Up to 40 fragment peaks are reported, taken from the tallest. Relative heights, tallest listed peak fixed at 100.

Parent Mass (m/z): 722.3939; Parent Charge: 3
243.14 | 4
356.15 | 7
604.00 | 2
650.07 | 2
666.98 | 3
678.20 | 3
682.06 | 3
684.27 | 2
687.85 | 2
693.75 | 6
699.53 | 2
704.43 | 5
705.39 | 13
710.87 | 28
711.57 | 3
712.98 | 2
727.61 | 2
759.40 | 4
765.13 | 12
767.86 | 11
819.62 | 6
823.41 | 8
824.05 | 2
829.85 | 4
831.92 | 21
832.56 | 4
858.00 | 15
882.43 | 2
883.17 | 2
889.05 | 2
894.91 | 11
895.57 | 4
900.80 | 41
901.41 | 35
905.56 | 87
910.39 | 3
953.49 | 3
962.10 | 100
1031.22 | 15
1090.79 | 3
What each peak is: [(710.87, "y(12)²⁺"), (767.86, "y(13)²⁺"), (831.92, "y(14)²⁺"), (905.56, "y(15)²⁺"), (962.10, "y(16)²⁺"), (243.14, "b(2)"), (356.15, "b(3)"), (650.07, "b(11)²⁺"), (823.41, "y(14)-NH3²⁺ or y(14)-H2O²⁺")]
What it could be:
  NQLFQNQLLQAIADK(+8)YNK(+8)	good
Modified residues: a heavy SILAC label on K15 and a heavy SILAC label on K18
Chemical formula: C84[13C]12H153N23[15N]4O29
Calculated mass: 2164.1612 Da
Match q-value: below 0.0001
Source protein: Aldo/keto reductase family protein (NWMN_2104, A0A0H3KEC0)
Protein positions: 190-207
Measured neutral mass: 2164.160 Da
Residues the ladder does not order: N1-Q2, Q7-A11, I12-K18

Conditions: Sample origin: Staphylococcus aureus subsp. aureus str. Newman. Proteolysis was carried out with trypsin. Fragmentation method: CID. Fragment tolerance: 0.5 m/z.